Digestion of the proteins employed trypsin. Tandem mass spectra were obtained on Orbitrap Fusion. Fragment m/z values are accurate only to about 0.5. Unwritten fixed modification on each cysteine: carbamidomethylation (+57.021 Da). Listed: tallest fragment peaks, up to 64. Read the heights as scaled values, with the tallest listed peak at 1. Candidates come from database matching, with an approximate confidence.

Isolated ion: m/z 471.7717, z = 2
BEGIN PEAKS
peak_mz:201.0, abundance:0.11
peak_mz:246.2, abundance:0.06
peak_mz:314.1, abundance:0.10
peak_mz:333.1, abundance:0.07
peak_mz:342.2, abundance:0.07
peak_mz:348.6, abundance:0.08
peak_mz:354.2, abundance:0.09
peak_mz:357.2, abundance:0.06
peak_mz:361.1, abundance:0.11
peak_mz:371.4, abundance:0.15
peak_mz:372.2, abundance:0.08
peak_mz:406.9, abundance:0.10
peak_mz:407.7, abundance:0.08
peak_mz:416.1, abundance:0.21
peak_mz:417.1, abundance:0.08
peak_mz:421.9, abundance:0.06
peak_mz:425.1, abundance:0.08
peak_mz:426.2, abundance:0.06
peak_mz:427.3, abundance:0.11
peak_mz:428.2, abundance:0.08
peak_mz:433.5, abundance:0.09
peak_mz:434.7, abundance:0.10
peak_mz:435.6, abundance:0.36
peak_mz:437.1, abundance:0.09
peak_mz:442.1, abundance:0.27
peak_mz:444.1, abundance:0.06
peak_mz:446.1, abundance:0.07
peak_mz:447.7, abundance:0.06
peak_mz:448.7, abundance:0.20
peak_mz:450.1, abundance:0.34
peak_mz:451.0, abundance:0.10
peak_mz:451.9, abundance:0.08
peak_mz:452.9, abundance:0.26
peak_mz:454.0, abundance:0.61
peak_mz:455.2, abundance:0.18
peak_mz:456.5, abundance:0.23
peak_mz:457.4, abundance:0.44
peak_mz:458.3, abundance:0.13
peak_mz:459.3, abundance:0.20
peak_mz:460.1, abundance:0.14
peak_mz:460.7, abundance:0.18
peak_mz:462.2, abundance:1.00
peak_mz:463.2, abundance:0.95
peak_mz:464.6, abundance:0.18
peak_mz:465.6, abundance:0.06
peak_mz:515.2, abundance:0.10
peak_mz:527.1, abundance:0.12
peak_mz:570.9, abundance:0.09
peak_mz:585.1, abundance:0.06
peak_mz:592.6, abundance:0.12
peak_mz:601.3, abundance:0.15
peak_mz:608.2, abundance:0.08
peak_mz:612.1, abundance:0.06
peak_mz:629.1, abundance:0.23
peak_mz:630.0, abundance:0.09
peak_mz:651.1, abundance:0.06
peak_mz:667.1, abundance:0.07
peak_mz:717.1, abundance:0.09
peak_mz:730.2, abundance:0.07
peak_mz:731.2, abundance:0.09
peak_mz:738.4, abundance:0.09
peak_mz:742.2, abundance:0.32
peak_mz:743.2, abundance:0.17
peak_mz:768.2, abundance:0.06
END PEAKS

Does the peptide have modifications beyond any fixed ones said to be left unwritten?
None.

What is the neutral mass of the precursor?
Applying (m/z − 1.00728) × 2 yields 941.529 Da.

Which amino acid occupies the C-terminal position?
R, that is, arginine.

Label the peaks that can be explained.
b2 (201.0), b3 (314.1), y3 (416.1), y3 13C (417.1), y4 (515.2), b5 (527.1), y5 (629.1), y5 13C (630.0), y6 (742.2), y6 13C (743.2), b7 (768.2)

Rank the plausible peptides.
* AELNVLQR 0.95

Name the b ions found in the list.
b2, b3, b5 and b7.